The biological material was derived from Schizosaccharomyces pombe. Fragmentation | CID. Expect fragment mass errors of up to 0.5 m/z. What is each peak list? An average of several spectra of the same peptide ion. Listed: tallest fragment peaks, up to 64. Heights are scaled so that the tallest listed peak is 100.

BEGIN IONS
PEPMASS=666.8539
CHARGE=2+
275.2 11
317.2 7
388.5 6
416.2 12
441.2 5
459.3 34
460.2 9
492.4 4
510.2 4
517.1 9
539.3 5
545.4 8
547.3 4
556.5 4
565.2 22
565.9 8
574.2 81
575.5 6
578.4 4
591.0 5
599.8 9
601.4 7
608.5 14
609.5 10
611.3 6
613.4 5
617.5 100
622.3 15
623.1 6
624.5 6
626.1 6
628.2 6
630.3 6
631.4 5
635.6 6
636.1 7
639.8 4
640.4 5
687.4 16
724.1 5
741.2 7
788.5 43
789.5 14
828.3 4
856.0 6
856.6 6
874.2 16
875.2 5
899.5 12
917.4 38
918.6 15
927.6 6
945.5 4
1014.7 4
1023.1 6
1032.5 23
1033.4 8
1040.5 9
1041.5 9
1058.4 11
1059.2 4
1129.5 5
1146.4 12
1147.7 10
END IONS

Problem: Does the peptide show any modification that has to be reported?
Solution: Negative.

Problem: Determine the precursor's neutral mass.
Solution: Computed: 1331.693 Da. Method: (m/z − 1.00728) × 2.

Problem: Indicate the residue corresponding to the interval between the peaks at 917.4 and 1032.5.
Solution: Difference 115.1, in line with aspartate (D) (residue mass 115.0).

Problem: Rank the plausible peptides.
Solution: VSNDETIDAIKK (0.99)

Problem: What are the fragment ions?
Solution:
- 275.2: y2
- 416.2: b4
- 441.2: y4-H2O
- 459.3: y4
- 460.2: y4 isotope
- 517.1: a5 or y9++
- 545.4: b5
- 574.2: y5
- 608.5: y11-H2O++
- 617.5: y11++
- 628.2: b6-H2O
- 687.4: y6
- 741.2: b7-H2O
- 788.5: y7
- 789.5: y7 isotope
- 874.2: b8
- 875.2: b8 isotope
- 899.5: y8-H2O
- 917.4: y8
- 918.6: y8 isotope
- 945.5: b9
- 1032.5: y9
- 1033.4: y9 isotope
- 1040.5: b10-H2O
- 1058.4: b10
- 1129.5: y10-NH3
- 1146.4: y10